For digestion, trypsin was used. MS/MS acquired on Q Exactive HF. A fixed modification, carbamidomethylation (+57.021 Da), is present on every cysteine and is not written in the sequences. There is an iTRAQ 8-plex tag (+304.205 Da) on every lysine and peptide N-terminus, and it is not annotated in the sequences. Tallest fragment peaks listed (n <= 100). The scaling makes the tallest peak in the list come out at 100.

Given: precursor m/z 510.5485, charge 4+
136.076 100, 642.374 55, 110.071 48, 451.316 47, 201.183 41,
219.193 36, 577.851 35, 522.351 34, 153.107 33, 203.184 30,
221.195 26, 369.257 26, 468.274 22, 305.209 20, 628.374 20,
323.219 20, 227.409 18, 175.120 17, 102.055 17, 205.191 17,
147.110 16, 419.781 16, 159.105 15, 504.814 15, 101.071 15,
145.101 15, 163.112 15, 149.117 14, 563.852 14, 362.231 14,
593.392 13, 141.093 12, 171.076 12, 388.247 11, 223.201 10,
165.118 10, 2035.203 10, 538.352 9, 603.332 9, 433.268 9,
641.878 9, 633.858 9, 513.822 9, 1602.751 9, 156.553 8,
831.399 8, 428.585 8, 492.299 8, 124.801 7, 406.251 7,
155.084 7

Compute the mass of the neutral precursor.
2038.165 Da, where the mass equals 4 times (m/z − 1.00728).

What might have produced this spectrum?
  KTSTQEYAAK (99%)

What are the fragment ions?
136.076 is Y immonium, 642.374 is b6++, 451.316 is y1, 577.851 is b5++, 522.351 is y2, 369.257 is b1++, 305.209 is cleaved tag, 102.055 is E immonium, 419.781 is b2++, 504.814 is b4-H2O++, 101.071 is Q immonium, 593.392 is y3, 633.858 is b6-NH3++, 513.822 is b4++

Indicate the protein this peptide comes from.
calcium/calmodulin-dependent protein kinase (A0A8C2S8B1), residues 42 to 51; it is shared, with other genes numbering 8.

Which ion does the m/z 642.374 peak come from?
Identity of m/z 642.374: b6++ - the first 6 residues (KTSTQE), charge 2+.

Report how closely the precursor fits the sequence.
That is an error of -8.7 ppm, since the calculated m/z is 510.5529.

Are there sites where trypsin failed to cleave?
1 found, after K1.